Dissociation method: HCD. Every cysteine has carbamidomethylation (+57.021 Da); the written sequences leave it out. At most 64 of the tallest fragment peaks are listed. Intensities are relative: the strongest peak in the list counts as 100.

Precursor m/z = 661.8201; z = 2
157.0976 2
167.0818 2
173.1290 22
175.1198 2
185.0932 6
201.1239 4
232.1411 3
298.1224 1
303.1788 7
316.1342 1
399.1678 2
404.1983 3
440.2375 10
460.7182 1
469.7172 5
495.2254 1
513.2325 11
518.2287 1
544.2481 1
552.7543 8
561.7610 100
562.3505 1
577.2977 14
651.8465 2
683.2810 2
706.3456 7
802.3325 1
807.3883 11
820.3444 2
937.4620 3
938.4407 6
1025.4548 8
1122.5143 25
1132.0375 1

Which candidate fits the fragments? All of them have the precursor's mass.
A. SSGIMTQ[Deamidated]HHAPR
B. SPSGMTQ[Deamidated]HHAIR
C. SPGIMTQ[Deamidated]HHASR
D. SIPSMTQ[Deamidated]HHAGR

SIPSMTQ[Deamidated]HHAGR, labeled D.

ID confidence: high
Explained peaks:
157.0976  int(PS-CO)
167.0818  int(PS-H2O)
173.1290  a2
175.1198  y1
185.0932  int(PS)
201.1239  b2
232.1411  y2
298.1224  int(PSM-H2O)
303.1788  y3
316.1342  int(PSM)
404.1983  y7(2+)
440.2375  y4
469.7172  y8(2+)
513.2325  y9(2+)
552.7543  y10-H2O(2+)
561.7610  y10(2+)
577.2977  y5
683.2810  int(PSMTQ[Deamidated]H)
706.3456  y6
807.3883  y7
1025.4548  y9
1122.5143  y10